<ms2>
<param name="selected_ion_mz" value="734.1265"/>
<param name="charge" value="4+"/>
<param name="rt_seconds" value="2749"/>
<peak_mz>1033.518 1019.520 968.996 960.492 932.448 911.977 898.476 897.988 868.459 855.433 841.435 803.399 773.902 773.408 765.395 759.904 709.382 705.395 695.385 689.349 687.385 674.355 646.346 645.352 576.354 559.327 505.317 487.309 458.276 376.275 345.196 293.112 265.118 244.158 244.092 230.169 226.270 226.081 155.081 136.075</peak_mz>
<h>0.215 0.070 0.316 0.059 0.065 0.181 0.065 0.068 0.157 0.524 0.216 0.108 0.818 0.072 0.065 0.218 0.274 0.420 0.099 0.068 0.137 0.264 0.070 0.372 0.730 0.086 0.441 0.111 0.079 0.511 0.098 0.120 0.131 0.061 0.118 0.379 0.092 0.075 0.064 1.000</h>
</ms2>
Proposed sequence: (+229.16)-DLTDEEK(+229.16)QEYLNEYEAEK(+229.16)
How sure: secure
Modifications: a TMT 6/10/11-plex tag on the N-terminus, a TMT 6/10/11-plex tag on K7 and a TMT 6/10/11-plex tag on K18 | Elemental formula: C120[13C]12H204N25[15N]3O46 | Theoretical neutral mass: 2932.4798 Da | Precursor mass error: -1.0 ppm | Explained intensity: 87% | Bonds covered: 16 of 17 | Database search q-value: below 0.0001 | Protein: SWI/SNF-related matrix-associated actin-dependent regulator of chromatin subfamily E member 1 (SMARCE1, Q969G3) | Residues: 106-123 | Order not fixed by the main ion series: E6-K7
Labelled peaks: 376.275 = y(1), 505.317 = y(2), 576.354 = y(3), 705.395 = y(4), 868.459 = y(5), 345.196 = b(1), 458.276 = b(2), 559.327 = b(3), 674.355 = b(4), 803.399 = b(5), 645.352 = b(7)²⁺, 709.382 = b(8)²⁺, 773.902 = b(9)²⁺, 855.433 = b(10)²⁺, 911.977 = b(11)²⁺, 968.996 = b(12)²⁺, 1033.518 = b(13)²⁺, 487.309 = y(2)-H2O, 244.158 = y(2)-H2O²⁺, 687.385 = y(4)-H2O, 765.395 = b(9)-NH3²⁺, 960.492 = b(12)-NH3²⁺, 226.081 = int NE-H2O, 244.092 = int NE, 265.118 = int EY-CO, 293.112 = int EY, 136.075 = immonium Y, 230.169 = cleaved tag

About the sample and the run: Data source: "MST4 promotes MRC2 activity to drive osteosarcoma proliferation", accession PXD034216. Sampled organism(s): Homo sapiens. Conditions of this sample: strain: SaOS-2; material: osteosarcoma cells; tmt mix: MST4 overexpression and empty vector control, three replicates each. The proteins were cleaved with trypsin. Mass spectrometer: Orbitrap Fusion. Fragmentation method: HCD.